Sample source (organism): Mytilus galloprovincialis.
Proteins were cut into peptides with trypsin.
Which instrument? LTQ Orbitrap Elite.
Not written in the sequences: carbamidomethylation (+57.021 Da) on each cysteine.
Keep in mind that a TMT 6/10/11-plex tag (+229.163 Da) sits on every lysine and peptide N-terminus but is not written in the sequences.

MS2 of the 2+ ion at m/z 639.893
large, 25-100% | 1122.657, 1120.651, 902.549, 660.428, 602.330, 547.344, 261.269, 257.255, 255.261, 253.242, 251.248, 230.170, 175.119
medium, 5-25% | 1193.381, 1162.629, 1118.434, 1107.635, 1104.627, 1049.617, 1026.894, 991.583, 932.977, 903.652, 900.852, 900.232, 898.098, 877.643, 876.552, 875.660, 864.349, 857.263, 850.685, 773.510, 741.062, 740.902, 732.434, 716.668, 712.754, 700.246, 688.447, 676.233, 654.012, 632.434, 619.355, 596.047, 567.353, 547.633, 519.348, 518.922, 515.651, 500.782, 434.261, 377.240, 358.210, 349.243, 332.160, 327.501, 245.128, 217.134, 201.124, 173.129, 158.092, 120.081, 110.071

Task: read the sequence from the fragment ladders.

Neutral precursor mass: 1277.771 Da, from m/z 639.893 at charge 2+.

y series read C-terminus first; origin at water plus a proton (19.018):
y1 175.119: +156.101 = R
y(n) 619.355: +444.236 = a gap, not read here
y(n) 732.434: +113.079 = L/I
y(n) 902.549: +170.115 = a gap (could be A + V, or G + L/I, in either order)
The gap from the last y ion to the whole peptide (MH+) is 376.23, which corresponds to F with the terminal +229.16

With a proton (1.007) as the starting point, the b ladder from the N-terminus reads:
b1 377.240: +376.233 = F with the terminal +229.16
b2 434.261: +57.021 = G
b3 547.344: +113.083 = L/I
b4 660.428: +113.084 = L/I
b(n) 991.583: +331.155 = a gap, not read here
Spacing between the final b ion and MH+ minus water: 269.19 = a gap (could be L/I + R, in either order)

Given the precursor mass, the b ion at 991.583 and the y ion at 175.119 break bonds that are 113.08 apart: L/I

These singly charged ions give only part of the sequence: FGLL<gap 331.155>LR. L is written for L/I.

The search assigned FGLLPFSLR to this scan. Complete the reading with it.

The gap of 331.155 is PFS, calculated 331.153.
The peptide's calculated mass is 1277.770 Da.

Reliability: high, 99%
Marked peaks:
  120.081 imm(F)
  158.092 y1-NH3
  175.119 y1
  230.170 intact tag
  332.160 internal PFS
  349.243 a1
  358.210 y3-NH3
  377.240 b1
  434.261 b2
  519.348 a3
  547.344 b3
  602.330 y5-NH3
  619.355 y5
  632.434 a4
  660.428 b4
  732.434 y6
  902.549 y8
  991.583 b7